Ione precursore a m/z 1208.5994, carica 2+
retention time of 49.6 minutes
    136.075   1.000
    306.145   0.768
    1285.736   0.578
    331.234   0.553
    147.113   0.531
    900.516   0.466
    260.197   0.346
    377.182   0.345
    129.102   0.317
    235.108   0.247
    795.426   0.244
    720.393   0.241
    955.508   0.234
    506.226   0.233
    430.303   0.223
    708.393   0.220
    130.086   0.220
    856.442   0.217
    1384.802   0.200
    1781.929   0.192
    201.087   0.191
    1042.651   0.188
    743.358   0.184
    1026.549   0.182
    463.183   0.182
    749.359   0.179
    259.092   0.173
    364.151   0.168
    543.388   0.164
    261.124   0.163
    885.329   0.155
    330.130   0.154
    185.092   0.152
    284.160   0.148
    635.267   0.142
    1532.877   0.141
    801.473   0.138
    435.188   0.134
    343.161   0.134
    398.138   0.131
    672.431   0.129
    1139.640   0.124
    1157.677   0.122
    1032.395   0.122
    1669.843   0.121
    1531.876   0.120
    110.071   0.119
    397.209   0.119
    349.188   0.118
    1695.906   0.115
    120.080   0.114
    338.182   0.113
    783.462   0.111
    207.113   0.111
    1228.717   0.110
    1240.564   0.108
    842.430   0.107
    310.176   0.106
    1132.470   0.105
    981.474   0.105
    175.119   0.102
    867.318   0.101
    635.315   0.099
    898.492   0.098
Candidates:
1. AAYAEESM[Dioxidation]FVGADKLEELVALK | good
Modified residues: dioxidation on M8; Calculated mass: 2415.1879 Da; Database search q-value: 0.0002; Measured neutral mass: 2415.184 Da; Stretches of unproven order: A1-Y3, S7-M8, K14-L15
What each peak is: 136.075 = immonium Y, 306.145 = b(3), 1285.736 = y(12), 331.234 = y(3), 147.113 = y(1), 260.197 = y(2), 377.182 = b(4), 129.102 = y(1)-H2O, 235.108 = int AY, 506.226 = b(5), 430.303 = y(4), 130.086 = y(1)-NH3, 1384.802 = y(13), 1781.929 = y(16), 201.087 = int AE, 1042.651 = y(9), 259.092 = int EE, 364.151 = int YAE, 543.388 = y(5), 885.329 = b(8), 330.130 = int AEE, 635.267 = b(6), 1532.877 = y(14) isotope, 801.473 = y(7), 435.188 = int AYAE, 343.161 = int VGAD, 398.138 = int SM[Dioxidation]F, 672.431 = y(6), 1157.677 = y(10), 1032.395 = b(9), 1531.876 = y(14), 349.188 = a(4), 120.080 = immonium F, 783.462 = y(7)-H2O, 207.113 = int AY-CO, 1228.717 = y(11), 867.318 = b(8)-H2O

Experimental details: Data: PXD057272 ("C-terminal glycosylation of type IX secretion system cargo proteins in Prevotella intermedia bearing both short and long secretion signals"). The sample analysed here came from Prevotella intermedia ATCC 25611 = DSM 20706. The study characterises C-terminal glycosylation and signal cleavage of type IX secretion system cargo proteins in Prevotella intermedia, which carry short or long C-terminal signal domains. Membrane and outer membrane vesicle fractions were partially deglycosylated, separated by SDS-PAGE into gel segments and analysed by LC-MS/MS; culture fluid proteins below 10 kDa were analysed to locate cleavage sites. Conditions of this sample: strain: ATCC 25611; medium: brain-heart infusion and tryptic soy broth with hemin, vitamin K and cysteine; time: 24 h growth. Enzymatic digestion was performed using trypsin. Spectra from Orbitrap Fusion Lumos.